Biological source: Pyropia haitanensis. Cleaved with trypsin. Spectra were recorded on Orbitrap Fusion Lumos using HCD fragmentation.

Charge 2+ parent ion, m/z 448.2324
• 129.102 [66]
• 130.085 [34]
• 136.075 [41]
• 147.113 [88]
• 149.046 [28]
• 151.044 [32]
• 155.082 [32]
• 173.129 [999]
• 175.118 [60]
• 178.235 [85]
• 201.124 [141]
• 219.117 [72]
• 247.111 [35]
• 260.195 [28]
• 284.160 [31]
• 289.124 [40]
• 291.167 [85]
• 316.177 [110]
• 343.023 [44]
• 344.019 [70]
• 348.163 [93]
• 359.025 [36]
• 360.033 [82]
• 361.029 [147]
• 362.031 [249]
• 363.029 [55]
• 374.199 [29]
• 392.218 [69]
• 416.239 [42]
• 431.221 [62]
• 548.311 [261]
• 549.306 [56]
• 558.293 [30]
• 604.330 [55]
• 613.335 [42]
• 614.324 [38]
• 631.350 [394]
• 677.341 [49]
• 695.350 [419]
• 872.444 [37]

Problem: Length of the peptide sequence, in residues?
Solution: The peptide is 9 residues long.

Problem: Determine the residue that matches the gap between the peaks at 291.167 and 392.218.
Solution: A residue mass of 101.048, that of threonine (T), matches the observed gap of 101.051.

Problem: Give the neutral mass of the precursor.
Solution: From (m/z − 1.00728) × 2 we get 894.450 Da.

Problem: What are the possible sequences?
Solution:
1. SIM[Oxidation]VGTGSK 99%

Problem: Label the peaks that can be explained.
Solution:
147.113: y1 +K
291.167: y3 +GS
392.218: y4 +T
548.311: y6 +VG
695.350: y7 +M[Oxidation]
201.124: b2 +SI
348.163: b3 +M[Oxidation]
129.102: y1-H2O
130.085: y1-NH3
374.199: y4-H2O
431.221: y5-H2O
631.350: y7-CH4SO
677.341: y7-H2O
173.129: a2
416.239: prec-CH4SO++

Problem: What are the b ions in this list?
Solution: b2 and b3.

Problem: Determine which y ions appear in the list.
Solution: y1, y3, y4, y6 and y7.

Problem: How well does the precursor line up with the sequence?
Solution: The m/z calculates to 448.2313, so the error is +2.4 ppm.

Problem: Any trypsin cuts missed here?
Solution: Zero missed sites.